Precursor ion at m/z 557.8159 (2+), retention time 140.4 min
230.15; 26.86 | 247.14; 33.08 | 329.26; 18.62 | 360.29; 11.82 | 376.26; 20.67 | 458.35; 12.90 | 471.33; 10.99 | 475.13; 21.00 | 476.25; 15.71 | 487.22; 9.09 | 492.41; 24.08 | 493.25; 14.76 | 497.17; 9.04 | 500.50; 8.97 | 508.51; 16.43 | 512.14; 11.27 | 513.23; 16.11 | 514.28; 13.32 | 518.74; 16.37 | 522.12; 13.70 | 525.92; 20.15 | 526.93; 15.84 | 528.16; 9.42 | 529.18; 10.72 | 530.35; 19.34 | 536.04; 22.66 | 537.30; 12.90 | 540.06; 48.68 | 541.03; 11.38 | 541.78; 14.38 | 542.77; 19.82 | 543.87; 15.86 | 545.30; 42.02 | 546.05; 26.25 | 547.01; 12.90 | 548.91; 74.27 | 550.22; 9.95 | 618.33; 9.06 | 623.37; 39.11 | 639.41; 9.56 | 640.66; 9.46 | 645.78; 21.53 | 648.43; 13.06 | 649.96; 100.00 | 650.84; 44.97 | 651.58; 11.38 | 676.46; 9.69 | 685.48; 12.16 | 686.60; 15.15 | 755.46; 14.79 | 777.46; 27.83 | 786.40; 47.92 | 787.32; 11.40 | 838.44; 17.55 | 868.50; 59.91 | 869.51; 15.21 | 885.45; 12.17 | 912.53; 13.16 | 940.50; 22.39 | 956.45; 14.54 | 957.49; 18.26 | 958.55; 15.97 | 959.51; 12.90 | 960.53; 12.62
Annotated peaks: y4 = 492.41, y5 = 639.41, y6 = 786.40, b1 = 329.26, b3 = 623.37, b5 = 777.46, b6 = 940.50, b2-H2O = 458.35, p-H2O^2+ = 548.91, y6 isotope = 787.32
Leading candidate: [TMT6plex]-VFFPGYR
Certainty: very high
Modifications: a TMT 6/10/11-plex tag on the N-terminus
Molecular formula: C53[13C]4H80N11[15N]O11
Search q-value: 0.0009
Taxon: Mus musculus

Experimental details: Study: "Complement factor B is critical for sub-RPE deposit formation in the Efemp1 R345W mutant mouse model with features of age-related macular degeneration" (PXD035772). Origin (species): Mus musculus. Whole eyes minus lens; reduction, alkylation, ethanol-chloroform precipitation, trypsin digestion, TMT11 labelling, pooled, high-pH reversed-phase fractionation into 12 fractions, SPS-MS3 on Orbitrap Fusion Lumos. For digestion, trypsin was used. Data were collected with CID fragmentation on Orbitrap Fusion Lumos. Fragment tolerance: 0.5 m/z.